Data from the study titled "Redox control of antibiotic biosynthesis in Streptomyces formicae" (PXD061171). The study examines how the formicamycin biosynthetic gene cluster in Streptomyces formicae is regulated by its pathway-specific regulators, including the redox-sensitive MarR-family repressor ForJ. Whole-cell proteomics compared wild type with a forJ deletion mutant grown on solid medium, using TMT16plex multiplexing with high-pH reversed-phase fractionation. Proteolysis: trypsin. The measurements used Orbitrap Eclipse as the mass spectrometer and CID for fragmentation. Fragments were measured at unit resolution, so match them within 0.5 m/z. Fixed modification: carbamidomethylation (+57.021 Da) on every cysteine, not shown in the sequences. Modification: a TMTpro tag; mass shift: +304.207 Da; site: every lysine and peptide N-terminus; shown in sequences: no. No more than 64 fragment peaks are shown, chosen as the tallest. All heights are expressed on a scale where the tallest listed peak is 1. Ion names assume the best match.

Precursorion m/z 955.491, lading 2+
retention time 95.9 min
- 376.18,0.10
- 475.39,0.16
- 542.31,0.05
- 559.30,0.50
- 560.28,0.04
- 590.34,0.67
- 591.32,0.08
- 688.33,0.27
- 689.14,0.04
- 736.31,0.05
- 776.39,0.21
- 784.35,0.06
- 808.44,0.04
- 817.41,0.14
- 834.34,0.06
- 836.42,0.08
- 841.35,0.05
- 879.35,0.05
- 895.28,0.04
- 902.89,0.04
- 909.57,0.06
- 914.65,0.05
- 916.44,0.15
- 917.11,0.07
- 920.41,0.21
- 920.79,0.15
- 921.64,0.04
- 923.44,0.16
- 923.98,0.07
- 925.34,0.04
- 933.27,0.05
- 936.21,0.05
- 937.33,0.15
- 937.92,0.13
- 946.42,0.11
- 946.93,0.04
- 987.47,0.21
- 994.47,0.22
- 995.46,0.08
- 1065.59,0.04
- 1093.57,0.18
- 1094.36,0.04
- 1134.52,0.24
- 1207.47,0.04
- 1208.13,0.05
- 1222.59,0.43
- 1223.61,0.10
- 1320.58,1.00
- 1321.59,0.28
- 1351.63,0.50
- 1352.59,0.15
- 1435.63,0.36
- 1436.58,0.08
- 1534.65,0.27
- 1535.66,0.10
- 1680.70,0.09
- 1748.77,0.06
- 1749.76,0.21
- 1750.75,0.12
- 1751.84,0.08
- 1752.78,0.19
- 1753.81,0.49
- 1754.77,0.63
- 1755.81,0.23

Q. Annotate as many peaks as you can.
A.
1320.58 → y_10
590.34 → b_3
1351.63 → b_9
559.30 → y_4
1222.59 → b_8
1435.63 → y_11
1321.59 → y_10 13C
688.33 → y_5
1534.65 → y_12
1134.52 → y_9
994.47 → b_6
987.47 → y_8
776.39 → b_4
1093.57 → b_7
475.39 → b_2
923.44 → b_5
1352.59 → b_9 13C
916.44 → y_7
817.41 → y_6
946.42 → precursor-H2O++
376.18 → b_1
1535.66 → y_12 13C
1223.61 → b_8 13C
591.32 → b_3 13C
1436.58 → y_11 13C
995.46 → b_6 13C
542.31 → y_4-NH3
689.14 → y_5 13C
1065.59 → a_7
560.28 → y_4 13C

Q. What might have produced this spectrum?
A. AVDWFAVEEPWTR (high, 99%)

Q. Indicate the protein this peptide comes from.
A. Alpha-N-acetylglucosaminidase (KY5_2214, A0A291Q6K1), residues 702 to 714.